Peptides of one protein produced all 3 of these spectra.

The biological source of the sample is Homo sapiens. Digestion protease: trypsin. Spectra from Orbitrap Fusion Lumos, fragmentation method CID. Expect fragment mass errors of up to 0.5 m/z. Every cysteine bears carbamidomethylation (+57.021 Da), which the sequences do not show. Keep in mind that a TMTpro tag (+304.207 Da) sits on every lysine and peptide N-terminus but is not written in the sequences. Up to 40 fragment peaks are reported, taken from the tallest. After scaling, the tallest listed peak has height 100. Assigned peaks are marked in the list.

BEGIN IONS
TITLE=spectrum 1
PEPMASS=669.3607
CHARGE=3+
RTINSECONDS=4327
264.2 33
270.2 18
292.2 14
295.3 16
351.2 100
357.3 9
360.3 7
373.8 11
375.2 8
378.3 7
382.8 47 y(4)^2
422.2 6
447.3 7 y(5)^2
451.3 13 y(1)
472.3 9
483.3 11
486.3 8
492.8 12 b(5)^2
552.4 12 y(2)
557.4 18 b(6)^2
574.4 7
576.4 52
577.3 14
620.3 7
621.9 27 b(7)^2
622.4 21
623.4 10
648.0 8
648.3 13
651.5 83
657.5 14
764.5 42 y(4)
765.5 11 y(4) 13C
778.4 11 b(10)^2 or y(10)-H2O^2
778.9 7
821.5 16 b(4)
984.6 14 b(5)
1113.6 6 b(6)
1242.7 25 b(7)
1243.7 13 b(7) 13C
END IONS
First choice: QFQLYEEPDTK
Assignment confidence: 0.99

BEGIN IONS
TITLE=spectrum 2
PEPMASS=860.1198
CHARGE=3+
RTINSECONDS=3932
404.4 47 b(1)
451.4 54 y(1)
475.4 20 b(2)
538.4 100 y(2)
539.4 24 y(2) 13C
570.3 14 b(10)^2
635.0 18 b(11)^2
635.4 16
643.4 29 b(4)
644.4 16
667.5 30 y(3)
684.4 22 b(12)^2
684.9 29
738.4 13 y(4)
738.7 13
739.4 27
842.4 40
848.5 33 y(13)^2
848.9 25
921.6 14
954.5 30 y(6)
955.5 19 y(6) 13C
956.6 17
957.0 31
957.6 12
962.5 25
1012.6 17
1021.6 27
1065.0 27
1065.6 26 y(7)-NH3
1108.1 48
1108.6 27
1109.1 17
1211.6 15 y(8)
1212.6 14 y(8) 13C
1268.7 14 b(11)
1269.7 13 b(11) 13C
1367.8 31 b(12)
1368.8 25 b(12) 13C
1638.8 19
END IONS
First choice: VAPAPAAADAEVEQTDAESK
Assignment confidence: 0.99

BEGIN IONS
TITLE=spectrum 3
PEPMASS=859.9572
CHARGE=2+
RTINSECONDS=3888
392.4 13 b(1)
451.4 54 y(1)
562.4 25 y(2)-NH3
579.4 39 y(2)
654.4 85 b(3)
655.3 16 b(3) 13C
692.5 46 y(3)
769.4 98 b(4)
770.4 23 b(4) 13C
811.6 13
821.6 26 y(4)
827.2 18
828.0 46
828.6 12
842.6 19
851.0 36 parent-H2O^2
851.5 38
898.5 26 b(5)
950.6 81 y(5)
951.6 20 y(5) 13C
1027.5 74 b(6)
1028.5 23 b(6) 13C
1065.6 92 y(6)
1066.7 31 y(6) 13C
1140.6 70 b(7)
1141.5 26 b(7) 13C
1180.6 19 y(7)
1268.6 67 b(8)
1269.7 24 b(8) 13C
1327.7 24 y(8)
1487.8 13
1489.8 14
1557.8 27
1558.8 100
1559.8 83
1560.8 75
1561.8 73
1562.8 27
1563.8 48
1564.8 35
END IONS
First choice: SFDDEEIQK
Assignment confidence: 0.99

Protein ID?
A-kinase anchor protein 8 (AKAP8, O43823).

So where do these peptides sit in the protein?
QFQLYEEPDTK (307-317), SFDDEEIQK (399-407), VAPAPAAADAEVEQTDAESK (667-686).

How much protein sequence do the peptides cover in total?
The peptides include 40 of the 692 residues of the protein (6%).